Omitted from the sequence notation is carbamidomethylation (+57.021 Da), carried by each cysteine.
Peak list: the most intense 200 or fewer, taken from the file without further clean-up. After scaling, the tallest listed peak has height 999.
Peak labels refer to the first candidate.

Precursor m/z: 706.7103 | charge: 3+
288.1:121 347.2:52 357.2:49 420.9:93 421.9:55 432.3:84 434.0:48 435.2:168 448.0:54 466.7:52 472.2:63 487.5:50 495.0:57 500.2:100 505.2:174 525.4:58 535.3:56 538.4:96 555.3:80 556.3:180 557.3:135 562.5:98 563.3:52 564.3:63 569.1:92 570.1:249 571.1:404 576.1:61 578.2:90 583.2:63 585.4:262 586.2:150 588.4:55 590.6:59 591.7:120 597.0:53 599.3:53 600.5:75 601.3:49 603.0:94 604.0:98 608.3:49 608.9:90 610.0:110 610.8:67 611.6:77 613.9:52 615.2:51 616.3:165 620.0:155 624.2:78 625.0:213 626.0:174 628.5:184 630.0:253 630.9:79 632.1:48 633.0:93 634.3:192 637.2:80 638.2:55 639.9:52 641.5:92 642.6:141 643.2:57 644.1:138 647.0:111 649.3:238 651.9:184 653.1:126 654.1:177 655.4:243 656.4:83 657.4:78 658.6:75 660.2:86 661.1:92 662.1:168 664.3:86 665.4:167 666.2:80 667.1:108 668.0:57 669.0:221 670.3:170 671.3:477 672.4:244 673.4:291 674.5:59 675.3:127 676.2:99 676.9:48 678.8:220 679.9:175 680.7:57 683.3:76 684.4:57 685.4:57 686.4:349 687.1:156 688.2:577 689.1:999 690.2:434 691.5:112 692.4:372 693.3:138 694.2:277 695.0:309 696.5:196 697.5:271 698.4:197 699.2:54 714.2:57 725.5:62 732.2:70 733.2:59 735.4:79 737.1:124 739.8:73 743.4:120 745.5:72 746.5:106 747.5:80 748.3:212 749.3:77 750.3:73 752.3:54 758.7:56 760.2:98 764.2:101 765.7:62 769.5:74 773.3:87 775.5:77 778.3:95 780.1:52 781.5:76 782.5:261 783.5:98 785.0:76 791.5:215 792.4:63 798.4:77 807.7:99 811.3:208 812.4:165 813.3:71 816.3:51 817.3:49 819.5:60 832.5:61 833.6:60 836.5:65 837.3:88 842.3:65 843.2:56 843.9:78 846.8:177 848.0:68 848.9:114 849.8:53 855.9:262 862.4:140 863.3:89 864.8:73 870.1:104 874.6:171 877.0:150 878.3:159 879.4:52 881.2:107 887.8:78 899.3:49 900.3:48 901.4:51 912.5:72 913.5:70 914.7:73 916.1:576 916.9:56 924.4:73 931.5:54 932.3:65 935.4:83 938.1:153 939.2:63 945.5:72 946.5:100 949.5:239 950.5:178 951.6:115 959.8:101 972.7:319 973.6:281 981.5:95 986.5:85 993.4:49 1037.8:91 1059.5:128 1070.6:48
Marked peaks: y2 +IR (288.1); y3 +F (435.2); y5 +EQ (692.4); y6 +V (791.5); y7 +A (862.4); y8 +S (949.5); y12++ (661.1); y17++ (874.6); y19++ +VA (959.8); b5 (500.2); b8 +GAG (685.4); b9 +L (798.4); b12 +TGN (1070.6); b13++ +V (585.4); b19++ (916.1); b20++ +I (972.7); y5 isotope (693.3); y6 isotope (792.4); y7 isotope (863.3); y8 isotope (950.5)
Rank 1: VTVAEGAGLTGNVSAVEQFIR 90%
Molecular formula: C92H152N26O31
Error: -1.2 ppm
Intensity explained: 14%
Cleavages seen: 13 of 20
Observed mass: 2117.109 Da
Order not fixed by the main ion series: V1-T2, V3-A4, G6-G8, T10-N12, E17-Q18

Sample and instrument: The protease here was trypsin. Fragmentation technique: CID. Low-resolution MS/MS; allow 0.5 m/z on fragment masses.